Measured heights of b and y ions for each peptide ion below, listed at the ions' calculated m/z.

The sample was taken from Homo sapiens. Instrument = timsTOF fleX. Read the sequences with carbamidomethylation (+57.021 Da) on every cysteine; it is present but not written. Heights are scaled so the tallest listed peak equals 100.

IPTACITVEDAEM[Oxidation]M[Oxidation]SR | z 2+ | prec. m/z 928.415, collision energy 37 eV
543.260	66 [b5+]
556.222	59 [y4+]
656.344	78 [b6+]
685.264	100 [y5+]
756.302	50 [y6+]
757.391	40 [b7+]
856.460	41 [b8+]
871.328	56 [y7+]
985.502	59 [b9+]
1000.371	48 [y8+]
1100.529	51 [b10+]
1200.487	11 [y10+]

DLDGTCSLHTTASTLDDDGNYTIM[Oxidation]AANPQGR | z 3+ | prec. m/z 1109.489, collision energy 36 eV
457.252	87 [y4+]
571.295	31 [y5+]
642.332	63 [y6+]
713.369	36 [y7+]
860.404	70 [y8+]
1074.536	31 [y10+]
1126.966	70 [b21++]
1201.515	49 [b11+]
1234.032	66 [b23++]
1307.550	100 [b24++]
1378.587	70 [b26++]
1435.608	61 [b27++]

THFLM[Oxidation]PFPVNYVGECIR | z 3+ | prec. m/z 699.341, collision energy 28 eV
323.655	86 [b5++]
372.181	81 [b6++]
386.182	46 [b3+]
445.715	40 [b7++]
448.234	36 [y3+]
448.718	58 [y7++]
499.266	54 [b4+]
543.776	39 [b9++]
577.276	18 [y4+]
600.797	57 [b10++]
603.800	64 [y10++]
634.298	46 [y5+]
646.302	67 [b5+]
682.329	100 [b11++]
725.861	67 [y12++]
731.863	93 [b12++]
733.366	41 [y6+]
743.354	50 [b6+]
824.895	69 [b14++]
890.423	69 [b7+]
896.429	42 [y7+]
904.910	38 [b15++]
961.452	45 [b16++]
1010.472	30 [y8+]
1086.544	31 [b9+]
1109.541	26 [y9+]
1200.587	35 [b10+]
1206.594	24 [y10+]
1363.650	43 [b11+]

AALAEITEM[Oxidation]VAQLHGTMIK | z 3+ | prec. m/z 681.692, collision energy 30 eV
256.166	28 [b3+]
456.245	27 [b5+]
549.307	33 [y5+]
549.310	32 [y10++]
569.329	33 [b6+]
622.828	47 [y11++]
670.377	24 [b7+]
687.349	96 [y12++]
737.873	100 [y13++]
776.395	39 [b15++]
794.415	24 [y14++]
799.449	20 [y7+]
858.937	39 [y15++]
894.455	49 [y16++]
950.997	25 [y17++]
1244.619	6 [b12+]
1244.649	5 [y11+]

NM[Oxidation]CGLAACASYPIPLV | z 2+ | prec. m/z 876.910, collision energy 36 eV
328.223	84 [y3+]
538.360	19 [y5+]
663.259	40 [b6+]
701.423	44 [y6+]
734.296	100 [b7+]
788.455	85 [y7+]
965.364	21 [b9+]
1019.523	29 [y9+]
1215.459	84 [b11+]
1425.596	32 [b13+]

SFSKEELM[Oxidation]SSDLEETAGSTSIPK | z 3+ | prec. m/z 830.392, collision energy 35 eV
322.140	39 [b3+]
450.235	24 [b4+]
495.759	84 [y10++]
545.329	33 [y5+]
571.755	54 [b10++]
629.269	67 [b11++]
632.361	17 [y6+]
685.811	65 [b12++]
689.383	47 [y7+]
708.320	10 [b6+]
750.332	100 [b13++]
760.420	21 [y8+]
814.853	49 [b14++]
821.404	65 [b7+]
861.468	34 [y9+]
865.377	90 [b15++]
900.896	20 [b16++]
929.407	53 [b17++]
968.439	29 [b8+]
990.510	66 [y10+]
1023.446	28 [b19++]
1055.471	42 [b9+]
1066.962	73 [b20++]
1119.553	38 [y11+]
1123.505	49 [b21++]
1128.033	33 [y21++]
1142.503	18 [b10+]
1172.031	34 [b22++]
1257.530	24 [b11+]
1370.614	25 [b12+]

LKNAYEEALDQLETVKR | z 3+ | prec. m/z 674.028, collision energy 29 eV
242.186	57 [b2+]
356.229	38 [b3+]
427.266	18 [b4+]
503.330	35 [y4+]
574.285	36 [b10++]
590.330	27 [b5+]
632.373	45 [y5+]
638.314	6 [b11++]
651.357	54 [y11++]
694.856	60 [b12++]
719.372	31 [b6+]
745.457	36 [y6+]
797.410	100 [y13++]
832.928	35 [y14++]
848.415	7 [b7+]
873.515	33 [y7+]
889.950	76 [y15++]
919.452	38 [b8+]
953.997	43 [y16++]
988.542	29 [y8+]
1032.536	30 [b9+]
1101.626	13 [y9+]
1147.563	24 [b10+]
1172.663	23 [y10+]
1301.706	5 [y11+]

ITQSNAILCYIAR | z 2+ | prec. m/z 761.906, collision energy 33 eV
343.198	71 [b3+]
430.230	31 [b4+]
522.303	27 [y4+]
544.273	44 [b5+]
615.310	49 [b6+]
682.334	56 [y5+]
728.394	68 [b7+]
795.418	100 [y6+]
841.478	27 [b8+]
908.502	75 [y7+]
979.539	58 [y8+]
1001.508	39 [b9+]
1093.582	33 [y9+]
1180.614	63 [y10+]
1277.656	35 [b11+]
1308.673	35 [y11+]
1348.693	34 [b12+]

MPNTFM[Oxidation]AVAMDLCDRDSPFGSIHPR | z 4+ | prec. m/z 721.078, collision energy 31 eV
455.748	100 [y8++]
522.315	44 [y4+]
609.347	55 [y5+]
666.368	95 [y6+]
692.342	69 [y12++]
738.295	60 [b6+]
772.357	72 [y13++]
809.332	31 [b7+]
813.437	45 [y7+]
828.899	81 [y14++]
886.413	76 [y15++]
908.400	74 [b8+]
951.933	91 [y16++]
979.438	11 [b9+]
986.407	60 [b17++]
987.451	78 [y17++]

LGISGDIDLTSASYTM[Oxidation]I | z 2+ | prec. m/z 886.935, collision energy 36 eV
279.137	93 [y2+]
380.185	72 [y3+]
543.248	44 [y4+]
543.277	46 [b6+]
656.361	65 [b7+]
788.349	100 [y7+]
884.472	17 [b9+]
889.397	72 [y8+]
985.520	43 [b10+]
1072.552	93 [b11+]
1143.589	93 [b12+]
1393.685	96 [b14+]